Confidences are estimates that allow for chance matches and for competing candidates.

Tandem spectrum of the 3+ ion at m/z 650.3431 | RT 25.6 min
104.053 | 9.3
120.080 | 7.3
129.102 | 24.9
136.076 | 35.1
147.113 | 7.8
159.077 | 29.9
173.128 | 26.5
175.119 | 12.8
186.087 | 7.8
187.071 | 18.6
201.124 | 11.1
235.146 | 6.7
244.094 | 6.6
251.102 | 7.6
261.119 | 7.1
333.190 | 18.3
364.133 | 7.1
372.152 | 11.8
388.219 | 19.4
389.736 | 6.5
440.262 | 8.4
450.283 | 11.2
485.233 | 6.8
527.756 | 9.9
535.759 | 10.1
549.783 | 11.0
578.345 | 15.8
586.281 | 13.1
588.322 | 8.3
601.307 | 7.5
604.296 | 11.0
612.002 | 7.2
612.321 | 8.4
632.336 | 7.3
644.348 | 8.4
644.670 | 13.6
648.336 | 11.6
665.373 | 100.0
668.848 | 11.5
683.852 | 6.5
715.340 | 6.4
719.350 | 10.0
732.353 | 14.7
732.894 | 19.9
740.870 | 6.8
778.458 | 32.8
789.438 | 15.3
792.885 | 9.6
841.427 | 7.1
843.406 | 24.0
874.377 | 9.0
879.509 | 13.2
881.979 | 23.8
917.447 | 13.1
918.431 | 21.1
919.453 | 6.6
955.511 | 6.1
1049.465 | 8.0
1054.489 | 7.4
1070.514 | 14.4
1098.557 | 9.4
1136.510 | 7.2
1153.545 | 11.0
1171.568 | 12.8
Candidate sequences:
1. DAGQLKLDNDTISQFKR	firm
Modifications: none; Calculated mass: 1948.0014 Da; Bond coverage: 12 of 16; Organism: Cellulophaga lytica; Neutral mass: 1948.007 Da; Residues whose order the peaks leave open: L7-D10, F15-K16
Matched peaks: imm. F (120.080), a2 (159.077), int. IS-CO (173.128), y1 (175.119), int. GQ (186.087), b2 (187.071), int. IS (201.124), b3 (244.094), y5++ (333.190), b4 (372.152), y6++ (389.736), y7++ (440.262), y3 (450.283), b5 (485.233), b10++ (535.759), y4 (578.345), b11++ (586.281), y15+++ (588.322), y16+++ (612.002), p-NH3+++ (644.670), y5 (665.373), y11++ (668.848), y12++ (732.894), y6 (778.458), y13++ (789.438), y7 (879.509), y15++ (881.979), b10 (1070.514), b11-H2O (1153.545), b11 (1171.568)
Probable co-eluting peptide: YSMWQTDPSGK, 2+, precursor 650.29. Ions: y1 (147.113), b2 (251.102), y4 (388.219), y6 (604.296), y7 (732.353), y8 (918.431), y10 (1136.510)

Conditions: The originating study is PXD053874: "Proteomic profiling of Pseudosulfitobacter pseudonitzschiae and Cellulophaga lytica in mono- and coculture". The study covers Cellulophaga lytica and Pseudosulfitobacter pseudonitzschiae. Experimental condition: material: cells from agar colonies; medium: RMAR agar (1.2% agar). Protein digestion was performed with trypsin. Acquisition: HCD on Orbitrap Exploris 480.